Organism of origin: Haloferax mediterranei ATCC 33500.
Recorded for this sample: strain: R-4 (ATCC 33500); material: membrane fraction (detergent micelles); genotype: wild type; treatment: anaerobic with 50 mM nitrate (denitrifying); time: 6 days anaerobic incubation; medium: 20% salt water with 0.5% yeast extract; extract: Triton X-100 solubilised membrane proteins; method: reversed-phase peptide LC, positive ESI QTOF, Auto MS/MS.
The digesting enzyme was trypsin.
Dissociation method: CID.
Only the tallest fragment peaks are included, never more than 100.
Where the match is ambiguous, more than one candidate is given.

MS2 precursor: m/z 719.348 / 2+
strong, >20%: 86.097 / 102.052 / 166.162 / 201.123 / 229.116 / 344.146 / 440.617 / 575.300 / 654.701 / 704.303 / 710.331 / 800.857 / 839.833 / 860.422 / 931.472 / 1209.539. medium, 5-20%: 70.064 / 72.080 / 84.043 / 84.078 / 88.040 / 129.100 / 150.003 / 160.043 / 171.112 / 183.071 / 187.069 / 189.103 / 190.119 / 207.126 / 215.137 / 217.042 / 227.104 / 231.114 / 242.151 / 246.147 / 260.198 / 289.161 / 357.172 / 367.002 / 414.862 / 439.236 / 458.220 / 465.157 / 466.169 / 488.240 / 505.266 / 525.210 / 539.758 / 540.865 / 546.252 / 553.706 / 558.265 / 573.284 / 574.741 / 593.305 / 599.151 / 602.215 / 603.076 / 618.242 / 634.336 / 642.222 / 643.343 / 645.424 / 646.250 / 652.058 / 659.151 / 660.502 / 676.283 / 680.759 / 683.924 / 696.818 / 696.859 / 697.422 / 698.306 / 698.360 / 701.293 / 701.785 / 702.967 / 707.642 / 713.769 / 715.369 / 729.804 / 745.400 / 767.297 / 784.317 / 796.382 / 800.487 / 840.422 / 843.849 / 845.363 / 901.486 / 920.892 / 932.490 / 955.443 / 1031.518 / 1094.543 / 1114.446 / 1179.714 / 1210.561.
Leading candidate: DLDYADGLADELK [90%]
PTMs: none
Formula: C62H96N14O25
Share of listed intensity explained: 31%
Cleavages seen: 7 of 12
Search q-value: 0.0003
Protein: Uncharacterized protein (HFX_5173, I3R9U7)
Position in protein: 317-329
Residues the ladder does not order: D1-L2, G7-L8, A9-E11, L12-K13
Fragment assignments: 84.043 (imm. E-H2O) | 86.097 (imm. L/I) | 88.040 (a1) | 129.100 (y1-H2O) | 201.123 (a2) | 229.116 (b2) | 242.151 (int. GLA) | 260.198 (y2) | 344.146 (b3) | 465.157 (int. DYAD) | 575.300 (y5) | 710.331 (precursor-H2O++) | 745.400 (y7) | 845.363 (b8-H2O) | 860.422 (y8) | 931.472 (y9) | 1094.543 (y10)